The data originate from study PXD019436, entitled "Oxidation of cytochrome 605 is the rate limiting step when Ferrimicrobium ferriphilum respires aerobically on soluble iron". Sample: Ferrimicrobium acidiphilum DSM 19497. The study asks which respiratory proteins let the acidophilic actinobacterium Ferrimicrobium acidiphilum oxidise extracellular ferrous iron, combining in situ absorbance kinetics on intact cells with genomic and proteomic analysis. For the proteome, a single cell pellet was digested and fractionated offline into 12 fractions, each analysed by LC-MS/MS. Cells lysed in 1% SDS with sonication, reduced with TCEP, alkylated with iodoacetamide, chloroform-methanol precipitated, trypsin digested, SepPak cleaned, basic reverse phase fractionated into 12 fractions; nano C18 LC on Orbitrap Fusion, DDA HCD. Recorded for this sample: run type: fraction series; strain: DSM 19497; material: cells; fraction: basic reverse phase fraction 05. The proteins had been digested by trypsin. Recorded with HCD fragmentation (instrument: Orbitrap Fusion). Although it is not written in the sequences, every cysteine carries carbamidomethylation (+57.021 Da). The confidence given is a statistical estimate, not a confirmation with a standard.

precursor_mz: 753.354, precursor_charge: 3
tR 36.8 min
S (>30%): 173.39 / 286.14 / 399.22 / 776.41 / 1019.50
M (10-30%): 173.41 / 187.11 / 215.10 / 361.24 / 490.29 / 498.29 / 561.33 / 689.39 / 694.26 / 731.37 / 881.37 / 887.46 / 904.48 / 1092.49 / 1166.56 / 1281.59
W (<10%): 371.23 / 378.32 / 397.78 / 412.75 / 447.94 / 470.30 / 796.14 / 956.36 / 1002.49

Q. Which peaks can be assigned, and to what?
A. 361.24 y3 | 490.29 y4 | 561.33 y5 | 689.39 y6 | 776.41 y7 | 904.48 y8 | 1019.50 y9 | 1166.56 y10 | 1281.59 y11 | 215.10 b2 | 286.14 b3 | 399.22 b4 | 498.29 b5 | 1092.49 b10 | 887.46 y8-NH3 | 1002.49 y9-NH3 | 187.11 a2 | 371.23 a4 | 470.30 a5

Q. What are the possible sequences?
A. N(deam)VAIVYDSNDFDQSQAETLK
Match confidence: very high, 98%

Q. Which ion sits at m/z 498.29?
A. The signal at m/z 498.29 corresponds to b5, namely the first 5 residues (NVAIV), charge 1+.

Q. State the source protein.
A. Leucine-specific-binding protein (livK, A0A0D8FQH3), residues 187 to 206.

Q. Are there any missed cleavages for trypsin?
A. None were missed.

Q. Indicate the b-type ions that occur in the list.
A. b2, b3, b4, b5 and b10.